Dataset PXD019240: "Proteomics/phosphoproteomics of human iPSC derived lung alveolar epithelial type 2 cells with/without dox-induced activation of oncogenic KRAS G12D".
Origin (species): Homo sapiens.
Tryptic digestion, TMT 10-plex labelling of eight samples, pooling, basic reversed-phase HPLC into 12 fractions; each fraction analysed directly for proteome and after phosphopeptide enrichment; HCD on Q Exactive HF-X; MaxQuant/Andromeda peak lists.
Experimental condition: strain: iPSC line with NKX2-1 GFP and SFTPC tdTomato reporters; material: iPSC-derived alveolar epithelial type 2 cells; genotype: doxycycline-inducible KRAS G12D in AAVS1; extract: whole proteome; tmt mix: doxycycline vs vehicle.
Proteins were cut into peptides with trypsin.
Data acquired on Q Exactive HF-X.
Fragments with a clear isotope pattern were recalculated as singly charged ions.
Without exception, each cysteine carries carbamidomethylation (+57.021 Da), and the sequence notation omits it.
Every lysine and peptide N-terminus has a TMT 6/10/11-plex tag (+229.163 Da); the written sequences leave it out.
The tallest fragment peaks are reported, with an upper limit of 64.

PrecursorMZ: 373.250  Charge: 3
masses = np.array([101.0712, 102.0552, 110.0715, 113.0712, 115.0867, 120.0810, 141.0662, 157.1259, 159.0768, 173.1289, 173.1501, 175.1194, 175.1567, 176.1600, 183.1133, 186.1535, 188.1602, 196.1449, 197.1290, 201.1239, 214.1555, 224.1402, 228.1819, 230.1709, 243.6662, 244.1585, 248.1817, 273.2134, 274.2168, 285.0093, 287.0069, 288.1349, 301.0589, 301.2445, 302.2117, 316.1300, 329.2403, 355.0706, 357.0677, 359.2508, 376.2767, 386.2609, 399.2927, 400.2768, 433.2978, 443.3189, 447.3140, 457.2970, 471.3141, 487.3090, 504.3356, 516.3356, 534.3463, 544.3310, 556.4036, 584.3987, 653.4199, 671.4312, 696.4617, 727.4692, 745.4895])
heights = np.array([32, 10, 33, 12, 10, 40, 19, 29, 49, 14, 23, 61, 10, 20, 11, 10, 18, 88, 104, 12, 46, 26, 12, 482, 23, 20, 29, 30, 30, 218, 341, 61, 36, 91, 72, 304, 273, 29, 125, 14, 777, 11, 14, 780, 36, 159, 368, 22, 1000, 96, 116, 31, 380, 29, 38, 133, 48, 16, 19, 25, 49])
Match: VAALSAK, 98%
Modified residues: only the fixed ones; Chemical formula: C45[13C]8H94N10[15N]2O13; Calculated monoisotopic mass: 1116.7272 Da; Explained intensity: 67%; Protein: Coiled-coil and C2 domain-containing protein 1B (CC2D1B, Q5T0F9); Position in protein: 292-298; Organism: Homo sapiens; Neutral mass: 1116.728 Da
Matched peaks:
141.0662 int SA-H2O
159.0768 int SA
173.1289 int LS-CO
183.1133 int LS-H2O
201.1239 int LS
230.1709 intact tag
301.2445 a1
329.2403 b1
359.2508 y1-NH3
376.2767 y1
400.2768 b2
443.3189 a3
447.3140 y2
471.3141 b3
516.3356 y3-H2O
534.3463 y3
556.4036 a4
584.3987 b4
653.4199 b5-H2O
671.4312 b5